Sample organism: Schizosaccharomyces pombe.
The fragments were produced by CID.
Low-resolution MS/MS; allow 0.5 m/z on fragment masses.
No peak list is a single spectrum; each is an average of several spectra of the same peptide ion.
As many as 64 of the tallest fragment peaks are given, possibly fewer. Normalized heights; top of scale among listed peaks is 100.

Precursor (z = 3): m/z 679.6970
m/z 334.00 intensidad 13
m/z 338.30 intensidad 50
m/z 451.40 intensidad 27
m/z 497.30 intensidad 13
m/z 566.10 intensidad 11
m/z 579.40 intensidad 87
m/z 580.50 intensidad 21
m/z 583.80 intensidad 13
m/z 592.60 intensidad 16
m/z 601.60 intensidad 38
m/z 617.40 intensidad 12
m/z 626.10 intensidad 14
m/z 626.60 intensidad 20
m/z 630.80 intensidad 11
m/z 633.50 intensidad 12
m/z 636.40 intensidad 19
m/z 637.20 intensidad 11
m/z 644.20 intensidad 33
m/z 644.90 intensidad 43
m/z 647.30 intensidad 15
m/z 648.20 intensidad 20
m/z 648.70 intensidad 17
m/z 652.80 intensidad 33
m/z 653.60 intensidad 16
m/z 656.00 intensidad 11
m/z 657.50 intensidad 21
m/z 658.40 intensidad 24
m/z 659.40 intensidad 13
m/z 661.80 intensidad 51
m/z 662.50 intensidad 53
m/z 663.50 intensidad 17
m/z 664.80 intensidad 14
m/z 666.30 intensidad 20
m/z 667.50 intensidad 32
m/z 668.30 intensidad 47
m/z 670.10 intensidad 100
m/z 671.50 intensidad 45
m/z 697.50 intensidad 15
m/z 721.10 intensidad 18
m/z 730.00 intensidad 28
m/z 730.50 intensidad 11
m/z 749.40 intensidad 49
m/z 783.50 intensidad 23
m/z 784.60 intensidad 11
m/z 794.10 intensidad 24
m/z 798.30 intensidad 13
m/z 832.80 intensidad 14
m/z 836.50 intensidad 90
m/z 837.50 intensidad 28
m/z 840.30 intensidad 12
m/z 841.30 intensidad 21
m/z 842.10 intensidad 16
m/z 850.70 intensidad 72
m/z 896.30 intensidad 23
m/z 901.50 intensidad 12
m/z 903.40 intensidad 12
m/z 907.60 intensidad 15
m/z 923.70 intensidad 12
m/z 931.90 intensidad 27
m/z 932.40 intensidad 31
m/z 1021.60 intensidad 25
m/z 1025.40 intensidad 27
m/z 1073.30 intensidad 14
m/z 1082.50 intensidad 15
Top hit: AEKPSAITFANASAVQIYR
Reliability: 99%
Molecular formula: C91H145N25O28
Calculated mass: 2036.0691 Da
Backbone bonds with an ion: 9 of 18
Species: Schizosaccharomyces pombe
Fragment assignments: y(7)+ at 836.50; y(4)+ at 579.40; b(17)++ at 850.70; y(2)+ at 338.30; y(6)+ at 749.40; b(13)++ at 644.90; b(12)++ at 601.60; b(18)++ at 932.40; y(7)+ iso1 at 837.50; b(15)++ at 730.00; y(3)+ at 451.40; y(9)+ at 1021.60; b(16)++ at 794.10; y(4)+ iso1 at 580.50; b(15)-H2O++ at 721.10; y(8)+ at 907.60; b(7)+ at 697.50; b(11)++ at 566.10